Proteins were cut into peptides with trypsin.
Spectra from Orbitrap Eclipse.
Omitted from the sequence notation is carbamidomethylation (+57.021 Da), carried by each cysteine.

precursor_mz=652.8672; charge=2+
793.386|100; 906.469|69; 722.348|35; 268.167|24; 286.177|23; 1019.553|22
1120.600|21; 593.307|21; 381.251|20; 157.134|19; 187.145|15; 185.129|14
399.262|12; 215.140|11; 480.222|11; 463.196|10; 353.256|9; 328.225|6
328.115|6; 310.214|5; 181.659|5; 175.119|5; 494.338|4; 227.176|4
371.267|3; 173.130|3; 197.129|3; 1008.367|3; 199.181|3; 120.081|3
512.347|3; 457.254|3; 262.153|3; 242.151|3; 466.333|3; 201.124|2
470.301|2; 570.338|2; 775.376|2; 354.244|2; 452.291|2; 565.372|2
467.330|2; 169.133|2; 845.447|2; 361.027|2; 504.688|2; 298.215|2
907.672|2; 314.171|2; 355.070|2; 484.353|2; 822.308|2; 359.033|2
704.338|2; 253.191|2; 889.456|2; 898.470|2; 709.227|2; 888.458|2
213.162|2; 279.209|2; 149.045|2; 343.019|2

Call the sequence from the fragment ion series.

Precursor at m/z 652.8672 and 2+, hence neutral mass 1303.720 Da.

y-ion series, C-terminus onward, starting at 19.018 (water plus a proton):
y1 175.119: +156.101 = R
y2 262.153: +87.034 = S
y ion 480.222: +218.069 = a gap, perhaps A + M(+15.99), or M + S
y ion 593.307: +113.085 = L/I
y ion 722.348: +129.041 = E
y ion 793.386: +71.038 = A
y ion 906.469: +113.083 = L/I
y ion 1019.553: +113.084 = L/I
y ion 1120.600: +101.047 = T
From the end of the y ladder to the whole peptide (MH+): 184.13 = a gap, perhaps A + L/I

b-ion ladder, read starting at the N-terminus, from a single proton (1.007):
b2 185.129: +184.122 = a gap, perhaps A + L/I
b3 286.177: +101.048 = T
b4 399.262: +113.085 = L/I
b5 512.347: +113.085 = L/I

Result: [184.122 Da]TLLAEL[218.069 Da]SR, incomplete where a mass is shown. I and L are not distinguished.

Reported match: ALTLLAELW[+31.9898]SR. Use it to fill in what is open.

The gap of 184.122 is AL, calculated 184.121.
The gap of 218.069 is W[+31.9898], calculated 218.069.
Peptide mass: 1303.714 Da (calculated).

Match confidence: strong, 90%
Fragment assignments:
y1: 175.119
y2: 262.153
y3: 480.222
y4: 593.307
y5: 722.348
y6: 793.386
y7: 906.469
y8: 1019.553
y9: 1120.600
b2: 185.129
b3: 286.177
b4: 399.262
b5: 512.347
y3-NH3: 463.196
y5-H2O: 704.338
y6-H2O: 775.376
y7-H2O: 888.458
b3-H2O: 268.167
b4-H2O: 381.251
b5-H2O: 494.338
b6-H2O: 565.372
a2: 157.134
a4: 371.267
a5: 484.353
int. LT-CO: 187.145
int. LT-H2O: 197.129
int. LL-CO: 199.181
int. LT: 215.140
int. LL: 227.176
int. LLA: 298.215
int. LTL-H2O: 310.214
int. LAE: 314.171
int. LTL: 328.225
y7-H2O M+1: 889.456